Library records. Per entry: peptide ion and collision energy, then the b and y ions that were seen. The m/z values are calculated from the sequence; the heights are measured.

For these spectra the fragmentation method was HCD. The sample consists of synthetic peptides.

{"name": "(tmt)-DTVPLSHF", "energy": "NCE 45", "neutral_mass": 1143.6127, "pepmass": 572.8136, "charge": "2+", "Mz": [545.313, 446.245, 345.197, 303.145, 642.366, 755.450, 390.177, 166.086, 842.482, 600.314], "ab": [100, 79, 41, 24, 15, 12, 6, 4, 4, 2], "annotation": ["b3", "b2", "b1", "y2", "b4", "b5", "y3", "y1", "b6", "y5"]}

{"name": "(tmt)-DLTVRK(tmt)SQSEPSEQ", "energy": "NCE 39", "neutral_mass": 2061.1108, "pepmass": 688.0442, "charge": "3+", "Mz": [147.076, 345.197, 460.204, 559.329, 458.281, 801.964, 658.397, 363.151, 276.119, 407.753, 693.927, 737.443, 850.491, 859.468, 814.498, 894.007, 958.528], "ab": [100, 91, 41, 38, 27, 22, 15, 10, 9, 9, 9, 9, 8, 8, 7, 4, 3], "annotation": ["y1", "b1", "y4", "b3", "b2", "b10^2", "b4", "y3", "y2", "b5^2", "b8^2", "b9^2", "b11^2", "y13^2", "b5", "b12^2", "b13^2"]}

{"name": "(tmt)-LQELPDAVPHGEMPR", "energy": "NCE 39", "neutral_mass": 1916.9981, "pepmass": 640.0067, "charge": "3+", "Mz": [823.388, 600.355, 713.440, 589.276, 363.671, 925.519, 996.556, 726.335, 412.198, 471.313, 403.212, 343.254, 272.172, 1095.625, 1205.573, 175.119, 993.493, 532.255, 922.456, 1108.520], "ab": [100, 80, 80, 54, 53, 47, 34, 26, 22, 20, 16, 12, 8, 8, 7, 5, 5, 4, 3, 2], "annotation": ["y7", "b3", "b4", "y5", "y6^2", "b6", "b7", "y6", "y7^2", "b2", "y3", "b1", "y2", "b8", "y11", "y1", "y9", "y4", "y8", "y10"]}

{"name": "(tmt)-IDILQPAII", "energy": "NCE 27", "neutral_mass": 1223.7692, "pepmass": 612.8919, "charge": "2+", "Mz": [812.508, 980.598, 413.276, 684.449, 245.186, 571.365, 132.102, 458.281, 541.334, 1093.682], "ab": [100, 36, 23, 19, 17, 10, 1, 1, 1, 1], "annotation": ["b5", "b7", "y4", "b4", "y2", "b3", "y1", "b2", "y5", "b8"]}

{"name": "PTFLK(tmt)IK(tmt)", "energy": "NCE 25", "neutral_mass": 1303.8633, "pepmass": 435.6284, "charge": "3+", "Mz": [553.889, 604.413, 423.812, 480.355, 489.360, 408.763, 199.108, 376.276, 346.176, 465.305, 459.260], "ab": [100, 77, 37, 36, 21, 20, 19, 19, 6, 4, 2], "annotation": ["y5^2", "y6^2", "y3^2", "y4^2", "y2", "b5^2", "b2", "y1", "b3", "b6^2", "b4"]}